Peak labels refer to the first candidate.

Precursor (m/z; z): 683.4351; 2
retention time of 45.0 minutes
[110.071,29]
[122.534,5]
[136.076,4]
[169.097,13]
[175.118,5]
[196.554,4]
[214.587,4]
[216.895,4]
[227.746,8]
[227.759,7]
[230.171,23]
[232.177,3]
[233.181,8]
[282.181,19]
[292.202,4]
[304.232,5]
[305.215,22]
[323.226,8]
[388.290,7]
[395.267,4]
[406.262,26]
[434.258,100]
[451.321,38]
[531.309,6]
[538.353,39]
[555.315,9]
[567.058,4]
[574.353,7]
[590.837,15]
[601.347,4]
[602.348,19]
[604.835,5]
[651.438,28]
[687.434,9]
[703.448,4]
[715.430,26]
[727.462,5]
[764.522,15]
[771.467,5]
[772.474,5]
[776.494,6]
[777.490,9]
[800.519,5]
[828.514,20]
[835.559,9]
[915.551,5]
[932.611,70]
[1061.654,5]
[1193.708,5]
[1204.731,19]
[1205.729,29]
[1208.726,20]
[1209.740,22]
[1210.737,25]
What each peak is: 451.321 (y1), 538.353 (y2), 651.438 (y3), 764.522 (y4), 835.559 (y5), 932.611 (y6), 434.258 (b1), 531.309 (b2), 602.348 (b3), 715.430 (b4), 828.514 (b5), 915.551 (b6), 406.262 (a1), 574.353 (a3), 687.434 (a4), 800.519 (a5), 169.097 (int(PA)), 282.181 (int(PAL)), 395.267 (int(PALL)), 305.215 (cleaved tag)
Possible peptides: {"[TMTpro]-EPALLSK[TMTpro]": "99%"}
Mods: a TMTpro tag on the N-terminus and a TMTpro tag on K7 | Precursor error: +2.3 ppm | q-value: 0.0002 | From protein: Helicase-like transcription factor (HLTF, Q14527) | Protein's organism: Homo sapiens | Residues whose order the peaks leave open: none

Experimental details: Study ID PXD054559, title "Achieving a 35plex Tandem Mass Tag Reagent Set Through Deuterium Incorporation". Source species: Homo sapiens. Enzymatic digestion was performed using trypsin. Fragmentation was done with HCD.